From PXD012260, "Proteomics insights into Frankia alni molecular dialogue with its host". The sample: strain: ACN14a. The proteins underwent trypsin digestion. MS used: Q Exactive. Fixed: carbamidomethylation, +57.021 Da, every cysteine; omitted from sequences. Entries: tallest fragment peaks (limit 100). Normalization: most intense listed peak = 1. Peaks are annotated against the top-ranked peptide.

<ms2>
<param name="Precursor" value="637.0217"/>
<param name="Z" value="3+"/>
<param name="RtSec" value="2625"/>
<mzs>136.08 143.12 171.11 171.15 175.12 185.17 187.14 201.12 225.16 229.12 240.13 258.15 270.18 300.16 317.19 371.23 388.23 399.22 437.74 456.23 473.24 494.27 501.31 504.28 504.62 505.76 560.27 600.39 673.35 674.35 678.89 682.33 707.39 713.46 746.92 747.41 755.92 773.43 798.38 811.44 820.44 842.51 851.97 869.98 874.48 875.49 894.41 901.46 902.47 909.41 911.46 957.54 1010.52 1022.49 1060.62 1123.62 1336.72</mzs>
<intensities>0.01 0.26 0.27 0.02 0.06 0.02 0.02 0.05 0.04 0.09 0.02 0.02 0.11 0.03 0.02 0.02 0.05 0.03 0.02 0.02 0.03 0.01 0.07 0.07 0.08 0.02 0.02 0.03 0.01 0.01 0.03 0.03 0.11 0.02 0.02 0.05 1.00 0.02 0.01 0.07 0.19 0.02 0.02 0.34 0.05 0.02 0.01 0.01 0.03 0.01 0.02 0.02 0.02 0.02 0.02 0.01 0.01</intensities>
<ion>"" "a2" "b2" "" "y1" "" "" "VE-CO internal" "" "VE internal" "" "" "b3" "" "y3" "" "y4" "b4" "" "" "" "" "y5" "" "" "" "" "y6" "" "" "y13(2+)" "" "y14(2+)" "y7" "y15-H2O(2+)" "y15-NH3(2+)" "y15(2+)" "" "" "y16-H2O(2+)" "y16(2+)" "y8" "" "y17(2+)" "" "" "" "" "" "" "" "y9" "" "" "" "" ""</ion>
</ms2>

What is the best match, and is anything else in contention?
AVVEPGGSVRDELVIAAAR
Certainty: confident, 99%
Other contenders: none
Likely interfering peptide: GVTIEVLSPGDGK, 2+, precursor 636.35. Ions: b3 258.15, b4 371.23, y5 473.24, y6 560.27, y7 673.35, y9 901.46